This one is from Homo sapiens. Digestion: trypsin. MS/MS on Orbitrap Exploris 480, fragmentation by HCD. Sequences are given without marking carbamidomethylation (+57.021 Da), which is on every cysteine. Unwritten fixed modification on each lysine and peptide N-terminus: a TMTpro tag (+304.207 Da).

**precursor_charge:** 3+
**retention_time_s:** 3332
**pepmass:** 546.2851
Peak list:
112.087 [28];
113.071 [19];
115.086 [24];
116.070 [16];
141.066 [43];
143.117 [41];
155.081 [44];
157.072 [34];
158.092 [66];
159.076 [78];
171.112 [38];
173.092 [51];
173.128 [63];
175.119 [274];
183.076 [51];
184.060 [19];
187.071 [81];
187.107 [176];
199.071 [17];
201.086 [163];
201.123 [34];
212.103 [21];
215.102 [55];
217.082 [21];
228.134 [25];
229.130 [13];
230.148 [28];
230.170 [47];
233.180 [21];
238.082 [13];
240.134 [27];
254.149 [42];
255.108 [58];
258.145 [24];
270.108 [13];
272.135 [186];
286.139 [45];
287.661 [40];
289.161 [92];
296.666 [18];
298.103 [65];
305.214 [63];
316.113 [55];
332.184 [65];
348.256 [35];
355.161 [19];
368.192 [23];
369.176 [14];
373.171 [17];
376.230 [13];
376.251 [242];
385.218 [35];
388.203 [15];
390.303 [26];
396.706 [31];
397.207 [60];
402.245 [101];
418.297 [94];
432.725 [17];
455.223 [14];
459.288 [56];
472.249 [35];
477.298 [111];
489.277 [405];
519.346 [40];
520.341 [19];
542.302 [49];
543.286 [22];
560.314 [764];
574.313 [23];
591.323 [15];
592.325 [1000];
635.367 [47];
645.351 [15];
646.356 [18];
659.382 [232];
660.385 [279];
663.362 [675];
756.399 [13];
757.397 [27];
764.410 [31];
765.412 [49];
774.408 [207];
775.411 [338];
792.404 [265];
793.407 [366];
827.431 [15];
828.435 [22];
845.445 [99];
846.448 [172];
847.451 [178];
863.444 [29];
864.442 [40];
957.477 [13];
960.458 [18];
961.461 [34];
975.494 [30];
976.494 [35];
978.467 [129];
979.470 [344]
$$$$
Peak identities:
ion	m/z
R-NH3 immonium	112.09
int. AS-H2O	141.07
int. VA-CO	143.12
y1-NH3	158.09
int. AS	159.08
int. VA	171.11
int. AE-CO	173.09
int. SL-CO	173.13
y1	175.12
int. AE-H2O	183.08
int. DA	187.07
int. DV-CO	187.11
int. TD-H2O	199.07
int. AE	201.09
int. SL	201.12
int. DV	215.10
int. TD	217.08
int. LN	228.13
int. VAS-H2O	240.13
int. VAS	258.15
y2-NH3	272.14
int. ADV	286.14
y2	289.16
int. DAE-H2O	298.10
cleaved tag	305.21
int. DAE	316.11
a1	348.26
int. DVAS	373.17
b1	376.25
y3-NH3	385.22
y3	402.25
b2-H2O	459.29
y4-NH3	472.25
b2	477.30
y4	489.28
y5-H2O	542.30
y5-NH3	543.29
y5	560.31
b3-H2O	574.31
b3	592.33
a4	635.37
b4-H2O	645.35
y6	659.38
b4	663.36
y7-H2O	756.40
a5	764.41
y7	774.41
b5	792.40
y8-H2O	827.43
y8	845.45
b6	863.44
b7-H2O	960.46
b7	978.47
Putative peptide: ATDAEADVASLNR
Assignment confidence: near certain
Could also be: none
Elemental formula: C61[13C]7H114N18[15N]2O26
Theoretical neutral mass: 1635.8389 Da
Mass error: -3.3 ppm
Explained intensity: 69%
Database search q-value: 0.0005
Observed mass: 1635.833 Da